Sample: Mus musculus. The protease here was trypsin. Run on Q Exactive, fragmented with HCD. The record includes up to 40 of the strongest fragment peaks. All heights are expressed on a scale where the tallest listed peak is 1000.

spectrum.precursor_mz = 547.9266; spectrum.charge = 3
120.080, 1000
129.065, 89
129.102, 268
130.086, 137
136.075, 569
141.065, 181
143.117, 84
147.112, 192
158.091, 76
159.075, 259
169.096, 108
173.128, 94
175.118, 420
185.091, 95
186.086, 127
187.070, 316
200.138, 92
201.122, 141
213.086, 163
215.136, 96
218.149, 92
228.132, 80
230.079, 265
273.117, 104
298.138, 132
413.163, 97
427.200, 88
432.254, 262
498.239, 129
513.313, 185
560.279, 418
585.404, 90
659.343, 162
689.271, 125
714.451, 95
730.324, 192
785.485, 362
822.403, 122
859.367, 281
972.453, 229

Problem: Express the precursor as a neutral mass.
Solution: 1640.758 Da, calculated as (m/z − 1.00728) × 3.

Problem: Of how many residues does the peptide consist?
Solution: Its length is 15 residues.

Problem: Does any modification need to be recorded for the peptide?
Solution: None to report.

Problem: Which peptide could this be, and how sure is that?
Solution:
  GEAGQNLLETMAHDR, high, 99%

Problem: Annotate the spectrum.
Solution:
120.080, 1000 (?)
129.065, 89 (?)
129.102, 268 (?)
130.086, 137 (?)
136.075, 569 (?)
141.065, 181 (?)
143.117, 84 (?)
147.112, 192 (?)
158.091, 76 (y1-NH3)
159.075, 259 (a2)
169.096, 108 (?)
173.128, 94 (?)
175.118, 420 (y1)
185.091, 95 (?)
186.086, 127 (?)
187.070, 316 (b2)
200.138, 92 (?)
201.122, 141 (?)
213.086, 163 (?)
215.136, 96 (?)
218.149, 92 (?)
228.132, 80 (?)
230.079, 265 (?)
273.117, 104 (y2-NH3)
298.138, 132 (?)
413.163, 97 (?)
427.200, 88 (y3)
432.254, 262 (?)
498.239, 129 (y4)
513.313, 185 (?)
560.279, 418 (?)
585.404, 90 (?)
659.343, 162 (?)
689.271, 125 (?)
714.451, 95 (?)
730.324, 192 (y6)
785.485, 362 (?)
822.403, 122 (?)
859.367, 281 (y7)
972.453, 229 (y8)

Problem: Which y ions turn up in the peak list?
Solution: y1, y3, y4, y6, y7 and y8.

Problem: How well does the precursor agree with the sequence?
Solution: Taking 547.9265 as the calculated m/z, the error equals +0.2 ppm.

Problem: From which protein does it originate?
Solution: E3 SUMO-protein ligase RanBP2 (Ranbp2, Q9ERU9), residues 336 to 350.

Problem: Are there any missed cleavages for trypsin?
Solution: No missed sites.